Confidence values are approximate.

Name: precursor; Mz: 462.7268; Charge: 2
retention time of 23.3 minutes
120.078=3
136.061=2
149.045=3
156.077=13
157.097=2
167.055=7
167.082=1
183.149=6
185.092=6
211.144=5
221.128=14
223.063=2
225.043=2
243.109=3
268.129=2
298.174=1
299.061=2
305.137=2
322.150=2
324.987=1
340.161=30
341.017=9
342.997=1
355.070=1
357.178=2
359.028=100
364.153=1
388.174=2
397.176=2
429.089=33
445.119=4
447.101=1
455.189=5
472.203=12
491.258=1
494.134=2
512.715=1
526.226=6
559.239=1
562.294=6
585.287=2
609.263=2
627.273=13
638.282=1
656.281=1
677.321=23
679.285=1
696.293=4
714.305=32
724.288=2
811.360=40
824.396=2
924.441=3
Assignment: LPSTADPSH, probability 0.99
Mods: none
Molecular formula: C39H61N11O15
Calculated monoisotopic mass: 923.4349 Da
Mass error: +4.5 ppm
Cleavages seen: 8 of 8
Taxon: Homo sapiens
Neutral mass: 923.439 Da
Order not fixed by the main ion series: none
Fragment matches: 156.08 y(1) | 243.11 y(2) | 340.16 y(3) | 455.19 y(4) | 526.23 y(5) | 627.27 y(6) | 714.31 y(7) | 811.36 y(8) | 211.14 b(2) | 298.17 b(3) | 585.29 b(6) | 322.15 y(3)-H2O | 609.26 y(6)-H2O | 305.14 y(6)-H2O++ | 696.29 y(7)-H2O | 397.18 y(8)-H2O++ | 183.15 a(2) | 924.44 p | 357.18 PSTA internal | 472.20 PSTAD internal

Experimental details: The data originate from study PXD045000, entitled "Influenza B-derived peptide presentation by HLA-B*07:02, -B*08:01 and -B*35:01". The sample derives from Homo sapiens. Experimental condition: strain: C1R.B*35:01; material: B-lymphoblastoid cells; genotype: transfected with HLA-B*35:01; treatment: uninfected; extract: HLA class I peptides immunopurified with W6/32 antibody; fraction: pool 5. Note that the peptides were measured with no protease digestion. Spectra were acquired on Q Exactive.